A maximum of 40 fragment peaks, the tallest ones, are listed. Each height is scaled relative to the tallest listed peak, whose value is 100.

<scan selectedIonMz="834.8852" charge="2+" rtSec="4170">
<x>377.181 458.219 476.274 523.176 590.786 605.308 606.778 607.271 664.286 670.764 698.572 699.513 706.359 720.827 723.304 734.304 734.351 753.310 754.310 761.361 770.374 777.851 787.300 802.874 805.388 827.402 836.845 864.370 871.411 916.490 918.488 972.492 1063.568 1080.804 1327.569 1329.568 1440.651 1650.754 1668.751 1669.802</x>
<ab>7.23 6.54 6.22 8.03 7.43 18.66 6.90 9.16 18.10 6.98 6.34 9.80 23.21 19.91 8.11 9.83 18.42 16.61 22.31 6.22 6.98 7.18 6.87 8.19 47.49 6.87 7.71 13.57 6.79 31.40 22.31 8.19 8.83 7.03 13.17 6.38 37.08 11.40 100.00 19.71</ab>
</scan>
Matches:
* DLLDM(+15.99)M(+15.99)IAEEESLK, 0.99
Mods: oxidation on M5 and oxidation on M6
Chemical formula: C69H117N15O28S2
Intensity explained: 50%
Bond coverage: 7 of 13
Taxon: Bos taurus
Order taken from the database: D1-L2, M5-I7, E11-K14
Matched peaks: y4 (476.274) | y5 (605.308) | y10++ (606.778) | y11++ (664.286) | y12++ (720.827) | y6 (734.351) | y7 (805.388) | b7 (864.370) | b8-CH4SO (871.411) | y11 (1327.569) | y12 (1440.651) | precursor (1668.751)

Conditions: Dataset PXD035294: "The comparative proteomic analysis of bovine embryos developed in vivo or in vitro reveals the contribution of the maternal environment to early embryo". Source species: Bos taurus. Pools of 4 embryos lysed and digested with trypsin/LysC using the PreOmics iST kit; one embryo equivalent loaded on an Aurora C18 column, 120 min nanoElute gradient, timsTOF Pro PASEF DDA, spectral-count label-free quantification. Digestion: trypsin. Instrument used: timsTOF.